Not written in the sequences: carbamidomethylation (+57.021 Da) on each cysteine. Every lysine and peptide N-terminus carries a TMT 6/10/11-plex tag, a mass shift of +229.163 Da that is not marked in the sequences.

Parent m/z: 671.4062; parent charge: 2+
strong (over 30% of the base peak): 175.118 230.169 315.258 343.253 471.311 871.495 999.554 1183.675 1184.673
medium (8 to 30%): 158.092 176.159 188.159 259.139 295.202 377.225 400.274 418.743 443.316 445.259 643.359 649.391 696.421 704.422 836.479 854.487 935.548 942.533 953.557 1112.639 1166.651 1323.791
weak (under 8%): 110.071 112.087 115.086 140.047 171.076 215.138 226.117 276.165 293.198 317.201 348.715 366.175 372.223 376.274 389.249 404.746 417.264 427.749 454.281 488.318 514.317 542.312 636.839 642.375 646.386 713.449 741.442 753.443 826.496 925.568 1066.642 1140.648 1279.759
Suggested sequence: IGAPQGTVLTR - almost certain, 99%
Modifications: only the fixed ones
Calculated monoisotopic mass: 1340.7979 Da
Error: -0.0 ppm
Intensity explained: 59%
Protein: Fibrillar collagen NC1 domain-containing protein (NEMVEDRAFT_v1g240903, A7RV65)
Position in protein: 104-114
Organism: Nematostella vectensis
Termini: one end was not made by the enzyme
Residues the ladder does not order: P4-Q5
Ion assignments: 112.087 is immonium R-NH3; 158.092 is y(1)-NH3; 175.118 is y(1); 215.138 is internal-LT; 226.117 is internal-PQ; 230.169 is tag ion; 259.139 is y(2)-NH3; 276.165 is y(2); 315.258 is a(1); 343.253 is b(1); 372.223 is y(3)-NH3; 389.249 is y(3); 400.274 is b(2); 443.316 is a(3); 471.311 is b(3); 488.318 is y(4); 646.386 is y(6); 696.421 is b(5); 753.443 is b(6); 826.496 is a(7); 836.479 is b(7)-H2O; 854.487 is b(7); 871.495 is y(8); 925.568 is a(8); 935.548 is b(8)-H2O; 942.533 is y(9); 953.557 is b(8); 999.554 is y(10); 1066.642 is b(9)

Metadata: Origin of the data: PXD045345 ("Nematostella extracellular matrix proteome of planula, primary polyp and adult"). Sample from Nematostella vectensis. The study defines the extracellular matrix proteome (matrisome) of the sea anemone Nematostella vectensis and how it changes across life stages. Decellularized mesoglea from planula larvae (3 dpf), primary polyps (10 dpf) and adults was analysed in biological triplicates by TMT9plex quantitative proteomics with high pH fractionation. The sample: material: decellularized mesoglea (extracellular matrix). The protein sample was treated with trypsin for digestion. MS/MS acquired on Q Exactive.